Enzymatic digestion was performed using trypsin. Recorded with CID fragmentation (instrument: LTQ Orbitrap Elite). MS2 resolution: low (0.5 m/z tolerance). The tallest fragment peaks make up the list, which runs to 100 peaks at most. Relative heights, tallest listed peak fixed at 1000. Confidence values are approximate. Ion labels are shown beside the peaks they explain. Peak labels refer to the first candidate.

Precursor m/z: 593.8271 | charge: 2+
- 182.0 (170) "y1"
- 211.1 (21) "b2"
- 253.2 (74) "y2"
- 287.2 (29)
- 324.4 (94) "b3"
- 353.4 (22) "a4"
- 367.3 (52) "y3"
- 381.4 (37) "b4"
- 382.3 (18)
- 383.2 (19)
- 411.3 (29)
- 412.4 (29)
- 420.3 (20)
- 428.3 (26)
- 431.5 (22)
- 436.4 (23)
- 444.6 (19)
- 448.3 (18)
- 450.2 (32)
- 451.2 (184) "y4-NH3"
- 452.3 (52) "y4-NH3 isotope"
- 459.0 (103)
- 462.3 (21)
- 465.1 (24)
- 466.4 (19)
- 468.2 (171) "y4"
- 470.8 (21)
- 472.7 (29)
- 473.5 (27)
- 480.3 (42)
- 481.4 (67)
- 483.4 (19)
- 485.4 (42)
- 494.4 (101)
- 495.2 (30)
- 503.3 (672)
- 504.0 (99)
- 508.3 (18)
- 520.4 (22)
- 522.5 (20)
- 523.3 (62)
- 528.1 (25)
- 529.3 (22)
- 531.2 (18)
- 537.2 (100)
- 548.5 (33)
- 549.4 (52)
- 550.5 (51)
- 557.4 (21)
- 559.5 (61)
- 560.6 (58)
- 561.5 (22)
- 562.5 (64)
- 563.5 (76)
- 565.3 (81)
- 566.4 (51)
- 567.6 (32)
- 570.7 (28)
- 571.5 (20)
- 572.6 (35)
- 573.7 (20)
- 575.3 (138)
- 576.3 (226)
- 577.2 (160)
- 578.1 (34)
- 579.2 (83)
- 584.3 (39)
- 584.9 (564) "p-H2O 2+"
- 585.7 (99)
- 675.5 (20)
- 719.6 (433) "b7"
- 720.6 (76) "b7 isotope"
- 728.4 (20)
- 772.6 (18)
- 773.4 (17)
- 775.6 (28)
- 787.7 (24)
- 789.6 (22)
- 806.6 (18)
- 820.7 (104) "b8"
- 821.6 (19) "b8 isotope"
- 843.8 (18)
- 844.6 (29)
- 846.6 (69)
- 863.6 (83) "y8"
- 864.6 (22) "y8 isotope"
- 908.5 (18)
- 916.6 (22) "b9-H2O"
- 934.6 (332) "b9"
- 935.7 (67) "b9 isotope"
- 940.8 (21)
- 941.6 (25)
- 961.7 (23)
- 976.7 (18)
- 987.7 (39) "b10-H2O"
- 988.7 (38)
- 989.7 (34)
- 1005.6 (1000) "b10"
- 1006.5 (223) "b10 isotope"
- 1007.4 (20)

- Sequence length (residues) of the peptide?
  The peptide is 11 residues long.

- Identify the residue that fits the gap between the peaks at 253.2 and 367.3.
  The gap amounts to 114.1; the matching residue is asparagine (N) at residue mass 114.0.

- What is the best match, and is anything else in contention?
  #1 IPLGPLQTNAY (0.99)

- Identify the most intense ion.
  The peak at m/z 1005.6 belongs to b10, i.e. the first 10 residues (IPLGPLQTNA), charge 1+.

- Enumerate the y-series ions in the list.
  y1, y2, y3, y4 and y8.

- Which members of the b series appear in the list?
  b2, b3, b4, b7, b8, b9 and b10.